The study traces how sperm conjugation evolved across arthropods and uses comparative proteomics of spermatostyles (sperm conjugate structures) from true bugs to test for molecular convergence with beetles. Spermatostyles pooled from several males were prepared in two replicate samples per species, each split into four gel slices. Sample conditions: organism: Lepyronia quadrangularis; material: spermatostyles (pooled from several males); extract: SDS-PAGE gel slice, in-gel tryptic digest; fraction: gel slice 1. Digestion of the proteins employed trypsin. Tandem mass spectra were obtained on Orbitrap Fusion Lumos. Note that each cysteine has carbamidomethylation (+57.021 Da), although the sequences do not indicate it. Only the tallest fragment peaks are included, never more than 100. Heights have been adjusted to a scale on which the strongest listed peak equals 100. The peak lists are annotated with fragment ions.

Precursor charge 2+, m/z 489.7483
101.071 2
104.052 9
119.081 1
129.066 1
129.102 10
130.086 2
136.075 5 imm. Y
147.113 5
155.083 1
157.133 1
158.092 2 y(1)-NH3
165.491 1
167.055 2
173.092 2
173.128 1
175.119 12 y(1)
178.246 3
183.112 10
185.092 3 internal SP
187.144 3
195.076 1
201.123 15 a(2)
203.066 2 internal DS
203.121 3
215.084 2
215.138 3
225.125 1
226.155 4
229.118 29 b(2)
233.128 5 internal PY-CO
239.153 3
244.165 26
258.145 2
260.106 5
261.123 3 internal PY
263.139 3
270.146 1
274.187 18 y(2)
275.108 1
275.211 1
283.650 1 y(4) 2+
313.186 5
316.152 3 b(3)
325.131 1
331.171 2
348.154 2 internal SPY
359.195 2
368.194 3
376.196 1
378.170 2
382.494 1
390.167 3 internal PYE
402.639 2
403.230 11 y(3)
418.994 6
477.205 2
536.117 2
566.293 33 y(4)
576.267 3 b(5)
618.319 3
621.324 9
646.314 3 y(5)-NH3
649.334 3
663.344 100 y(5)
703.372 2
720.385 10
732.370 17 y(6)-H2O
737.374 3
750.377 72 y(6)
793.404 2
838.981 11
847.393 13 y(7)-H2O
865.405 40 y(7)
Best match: LDSPYEVR, 99%
PTMs: none
Formula: C43H67N11O15
Explained intensity: 68%
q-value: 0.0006
Protein: Uncharacterized protein (g.18026, A0A1B6G9S0)
Neutral mass: 977.482 Da